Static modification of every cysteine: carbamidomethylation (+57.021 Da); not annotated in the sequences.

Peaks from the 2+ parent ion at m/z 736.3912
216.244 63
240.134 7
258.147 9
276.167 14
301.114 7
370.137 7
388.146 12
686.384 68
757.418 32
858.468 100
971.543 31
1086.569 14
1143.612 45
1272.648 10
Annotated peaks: [(240.13, "b3-H2O"), (258.15, "b3"), (276.17, "y2"), (301.11, "int(GAGD)"), (686.38, "y6"), (757.42, "y7"), (858.47, "y8"), (971.54, "y9"), (1086.57, "y10"), (1143.61, "y11")]
Leading candidate: ISGAGDITAPIAETR
How sure: 99%
Chemical formula: C62H106N18O23
Calculated monoisotopic mass: 1470.7678 Da
Share of listed intensity explained: 78%
Bond coverage: 8 of 14
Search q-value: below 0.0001
From protein: Phosphoribosylformylglycinamidine synthase (IGS65_007835, A0AAX1K1G7)
Location: 361-375
Organism: Streptococcus mutans
Precursor neutral mass: 1470.768 Da

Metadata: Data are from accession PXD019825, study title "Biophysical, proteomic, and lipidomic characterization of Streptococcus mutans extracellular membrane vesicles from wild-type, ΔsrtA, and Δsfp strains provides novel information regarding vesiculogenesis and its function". Sample origin: Streptococcus mutans serotype C. Experimental condition: material: cytoplasmic membrane; medium: Terleckyj defined medium; genotype: sfp deletion. Protease for the digest: trypsin. Instrument used: Q Exactive HF.